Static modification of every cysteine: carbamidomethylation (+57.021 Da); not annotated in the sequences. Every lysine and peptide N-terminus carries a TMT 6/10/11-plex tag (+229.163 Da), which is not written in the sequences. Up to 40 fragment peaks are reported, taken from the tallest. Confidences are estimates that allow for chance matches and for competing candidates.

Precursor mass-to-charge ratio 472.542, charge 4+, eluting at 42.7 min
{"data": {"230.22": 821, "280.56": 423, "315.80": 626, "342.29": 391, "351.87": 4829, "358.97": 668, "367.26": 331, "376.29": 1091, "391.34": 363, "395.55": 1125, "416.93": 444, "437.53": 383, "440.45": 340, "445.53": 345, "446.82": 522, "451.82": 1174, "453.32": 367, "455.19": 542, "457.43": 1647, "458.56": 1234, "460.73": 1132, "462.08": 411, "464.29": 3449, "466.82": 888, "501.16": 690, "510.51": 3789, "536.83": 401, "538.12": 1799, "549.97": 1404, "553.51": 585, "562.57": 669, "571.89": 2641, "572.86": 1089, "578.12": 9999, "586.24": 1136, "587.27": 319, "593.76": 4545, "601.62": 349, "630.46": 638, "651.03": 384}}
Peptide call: KDSPWVKPSR, secure, 98%
Modified residues: only the fixed ones
Molecular formula: C78[13C]12H146N19[15N]3O21
Calculated mass: 1886.1347 Da
Bonds covered: 6 of 9
Protein: Histone-lysine N-methyltransferase EHMT2 (EHMT2, Q96KQ7)
Species: Homo sapiens
Precursor neutral mass: 1886.139 Da
Explained peaks:
b2++	351.87
b3++	395.55
b7+++	510.51
y7++	549.97
b9+++	571.89
b6++	586.24
y8++	593.76
y9++	651.03

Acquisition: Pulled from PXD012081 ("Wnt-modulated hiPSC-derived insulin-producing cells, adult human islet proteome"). The sample was sourced from Homo sapiens. Recorded for this sample: run type: fraction series; material: hiPSC-derived pancreatic endocrine cells and adult pancreatic islets (mixed in TMT pool); extract: basic pH reversed-phase peptide fraction. Proteins were proteolysed with trypsin. Instrument: Orbitrap Fusion, CID. Low-resolution MS/MS; allow 0.5 m/z on fragment masses.